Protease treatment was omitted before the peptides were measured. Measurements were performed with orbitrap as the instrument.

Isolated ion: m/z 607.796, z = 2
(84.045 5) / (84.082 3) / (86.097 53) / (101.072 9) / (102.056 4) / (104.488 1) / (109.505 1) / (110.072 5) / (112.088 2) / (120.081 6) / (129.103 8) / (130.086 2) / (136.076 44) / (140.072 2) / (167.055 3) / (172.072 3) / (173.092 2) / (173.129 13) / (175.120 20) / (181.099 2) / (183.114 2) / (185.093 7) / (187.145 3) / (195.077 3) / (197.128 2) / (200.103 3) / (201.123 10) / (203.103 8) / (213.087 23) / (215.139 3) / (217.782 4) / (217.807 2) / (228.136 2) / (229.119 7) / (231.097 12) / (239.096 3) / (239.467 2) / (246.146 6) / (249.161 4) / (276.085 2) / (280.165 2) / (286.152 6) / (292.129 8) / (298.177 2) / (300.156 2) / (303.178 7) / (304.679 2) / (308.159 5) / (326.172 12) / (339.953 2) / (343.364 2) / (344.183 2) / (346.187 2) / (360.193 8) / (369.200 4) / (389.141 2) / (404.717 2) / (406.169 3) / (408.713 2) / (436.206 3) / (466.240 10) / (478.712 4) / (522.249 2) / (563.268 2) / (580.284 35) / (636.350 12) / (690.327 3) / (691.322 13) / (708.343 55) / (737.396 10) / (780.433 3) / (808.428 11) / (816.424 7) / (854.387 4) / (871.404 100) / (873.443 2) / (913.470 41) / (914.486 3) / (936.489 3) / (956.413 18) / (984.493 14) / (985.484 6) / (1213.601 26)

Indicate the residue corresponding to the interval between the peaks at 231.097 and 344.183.
The gap equals 113.086 and corresponds to leucine or isoleucine (L/I), which has a residue mass of 113.084.

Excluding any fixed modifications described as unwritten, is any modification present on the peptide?
Negative.

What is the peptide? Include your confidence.
ETIYQNYQR
Conf.: 0.99
Other candidates: none in contention

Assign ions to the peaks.
84.05: imm E-H2O, 86.10: imm L/I, 101.07: imm Q, 102.06: a1, 112.09: imm R-NH3, 136.08: imm Y, 175.12: y1, 187.15: internal-TI-CO, 197.13: internal-TI-H2O, 203.10: a2, 213.09: b2-H2O, 215.14: internal-TI, 231.10: b2, 286.15: y2-NH3, 292.13: internal-YQ, 303.18: y2, 326.17: b3-H2O, 344.18: b3, 436.21: y6++, 466.24: y3, 580.28: y4, 691.32: y5-NH3, 708.34: y5, 854.39: y6-NH3, 871.40: y6, 984.49: y7

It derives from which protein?
DNA replication licensing factor MCM2 (MCM2, P49736), residues 367 to 375.

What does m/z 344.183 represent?
That peak, m/z 344.183, is b3: the first 3 residues (ETI), charge 1+.

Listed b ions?
b2 and b3.

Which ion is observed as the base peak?
m/z 871.404 is labelled y6, which refers to the last 6 residues (YQNYQR), charge 1+.